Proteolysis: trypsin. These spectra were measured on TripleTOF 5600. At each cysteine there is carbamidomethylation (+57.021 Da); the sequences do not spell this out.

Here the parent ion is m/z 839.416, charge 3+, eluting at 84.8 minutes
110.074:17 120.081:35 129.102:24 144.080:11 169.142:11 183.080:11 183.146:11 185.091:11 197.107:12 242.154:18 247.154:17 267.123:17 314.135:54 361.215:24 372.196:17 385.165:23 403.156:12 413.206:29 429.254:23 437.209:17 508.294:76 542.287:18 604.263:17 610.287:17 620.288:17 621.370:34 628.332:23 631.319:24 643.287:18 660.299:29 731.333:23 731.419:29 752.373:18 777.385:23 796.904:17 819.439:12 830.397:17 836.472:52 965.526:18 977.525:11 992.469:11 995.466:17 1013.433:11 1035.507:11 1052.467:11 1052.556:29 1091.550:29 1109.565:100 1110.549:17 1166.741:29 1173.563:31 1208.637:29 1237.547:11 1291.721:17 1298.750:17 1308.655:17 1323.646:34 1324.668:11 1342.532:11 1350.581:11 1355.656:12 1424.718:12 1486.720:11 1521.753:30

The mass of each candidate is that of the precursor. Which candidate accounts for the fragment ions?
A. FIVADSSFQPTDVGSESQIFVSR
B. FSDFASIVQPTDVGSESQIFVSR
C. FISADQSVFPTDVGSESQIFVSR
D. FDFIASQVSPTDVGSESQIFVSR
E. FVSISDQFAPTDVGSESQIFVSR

Option: E; peptide: FVSISDQFAPTDVGSESQIFVSR. b and y ions matched to peaks: 11 for A, 11 for B, 11 for C, 11 for D and 14 for E.

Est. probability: 99%
Peak assignments: y3+ (361.215), y4+ (508.294), y5+ (621.370), y7+ (836.472), y8+ (965.526), y9+ (1052.556), y10+ (1109.565), y11+ (1208.637), y12+ (1323.646), y13+ (1424.718), y14+ (1521.753), y15++ (796.904), y19++ (1035.507), b7+ (777.385), b9+ (995.466), y6-H2O+ (731.419), y7-NH3+ (819.439), y10-H2O+ (1091.550), y14-H2O++ (752.373), b4-H2O+ (429.254), b6-H2O+ (631.319), int(QI) (242.154), int(PTD) (314.135), int(PTDV) (413.206), imm F (120.081)